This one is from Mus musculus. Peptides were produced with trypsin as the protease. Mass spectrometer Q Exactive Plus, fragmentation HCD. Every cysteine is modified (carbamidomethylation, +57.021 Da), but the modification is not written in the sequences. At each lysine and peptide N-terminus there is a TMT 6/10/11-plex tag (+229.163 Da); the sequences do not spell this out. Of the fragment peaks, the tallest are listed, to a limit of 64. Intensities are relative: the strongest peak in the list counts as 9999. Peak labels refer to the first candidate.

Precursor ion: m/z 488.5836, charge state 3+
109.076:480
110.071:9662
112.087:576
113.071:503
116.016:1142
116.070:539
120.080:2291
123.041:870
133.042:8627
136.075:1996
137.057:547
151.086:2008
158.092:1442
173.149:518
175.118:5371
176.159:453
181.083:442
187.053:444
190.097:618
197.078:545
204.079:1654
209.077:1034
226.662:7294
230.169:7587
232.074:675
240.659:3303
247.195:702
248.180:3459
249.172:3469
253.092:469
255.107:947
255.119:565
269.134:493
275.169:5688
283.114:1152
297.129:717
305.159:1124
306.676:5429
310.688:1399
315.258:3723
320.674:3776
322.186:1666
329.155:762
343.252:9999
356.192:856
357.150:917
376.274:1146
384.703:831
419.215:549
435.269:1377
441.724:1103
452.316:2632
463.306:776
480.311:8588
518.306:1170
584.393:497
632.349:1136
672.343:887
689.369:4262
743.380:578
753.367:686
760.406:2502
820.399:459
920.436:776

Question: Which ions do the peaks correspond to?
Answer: 175.118 = y1 +R, 322.186 = y2 +F, 435.269 = y3 +L, 753.367 = y6 +GNM[Oxidation], 343.252 = b1 +L, 480.311 = b2 +H, 240.659 = b2++, 320.674 = b3++ +C, 356.192 = b4++ +A, 384.703 = b5++ +G, 441.724 = b6++ +N, 158.092 = y1-NH3, 305.159 = y2-NH3, 518.306 = y4-CH4SO, 632.349 = y5-CH4SO, 689.369 = y6-CH4SO, 760.406 = y7-CH4SO, 920.436 = y8-CH4SO, 315.258 = a1, 452.316 = a2, 204.079 = int. CA-CO, 232.074 = int. CA, 110.071 = Imm-H, 112.087 = Imm-R-NH3, 120.080 = Imm-F, 133.042 = Imm-C(cam), 230.169 = tag ion

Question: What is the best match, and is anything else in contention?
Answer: LHCAGNM[Oxidation]LFR
P(correct): 99%
Close rivals: none found

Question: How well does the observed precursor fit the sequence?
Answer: Theoretical m/z = 488.5865, thus error = -5.9 ppm.